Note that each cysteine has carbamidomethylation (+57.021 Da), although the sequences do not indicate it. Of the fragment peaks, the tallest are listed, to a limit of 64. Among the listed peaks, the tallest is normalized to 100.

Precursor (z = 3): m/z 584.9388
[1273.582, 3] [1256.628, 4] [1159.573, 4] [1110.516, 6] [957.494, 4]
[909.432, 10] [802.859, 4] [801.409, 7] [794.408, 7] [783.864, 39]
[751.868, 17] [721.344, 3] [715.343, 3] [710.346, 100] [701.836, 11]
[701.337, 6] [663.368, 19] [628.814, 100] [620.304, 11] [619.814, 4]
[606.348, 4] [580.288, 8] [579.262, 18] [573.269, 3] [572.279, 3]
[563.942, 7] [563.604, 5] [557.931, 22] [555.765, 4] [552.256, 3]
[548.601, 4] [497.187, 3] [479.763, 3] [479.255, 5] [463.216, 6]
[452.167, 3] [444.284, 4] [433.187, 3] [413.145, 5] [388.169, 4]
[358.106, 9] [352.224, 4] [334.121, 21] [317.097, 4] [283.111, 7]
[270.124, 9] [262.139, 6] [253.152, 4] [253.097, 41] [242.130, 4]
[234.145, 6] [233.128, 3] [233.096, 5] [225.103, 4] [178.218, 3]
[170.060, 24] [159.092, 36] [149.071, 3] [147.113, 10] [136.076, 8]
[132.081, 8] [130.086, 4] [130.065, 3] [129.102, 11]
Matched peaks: 147.113 (y1 +K) | 262.139 (y2 +D) | 463.216 (y4 +SN) | 801.409 (y7 +PLQ) | 479.255 (y8++ +R) | 1159.573 (y10 +SD) | 580.288 (y10++) | 1256.628 (y11 +P) | 628.814 (y11++) | 710.346 (y12++ +Y) | 783.864 (y13++ +M[Oxidation]) | 334.121 (b2 +WM[Oxidation]) | 497.187 (b3 +Y) | 129.102 (y1-H2O) | 130.086 (y1-NH3) | 619.814 (y11-H2O++) | 620.304 (y11-NH3++) | 701.337 (y12-H2O++) | 701.836 (y12-NH3++) | 751.868 (y13-CH4SO++) | 270.124 (b2-CH4SO) | 433.187 (b3-CH4SO) | 563.604 (precursor-CH4SO+++) | 579.262 (precursor-NH3+++) | 136.076 (imm Y) | 159.092 (imm W) | 479.763 (y8++ M+1) | 563.942 (precursor-CH4SO+++ M+1)
Ranking:
- WM[Oxidation]YPSDRPLQSNDK, 99%
Mods: oxidation on M2
Precursor error: +0.5 ppm
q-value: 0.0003

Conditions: Sample conditions: run type: standard; material: synthetic tryptic peptide pool. Which instrument and fragmentation? Orbitrap Fusion ETD and HCD. Origin: chemical peptide synthesis.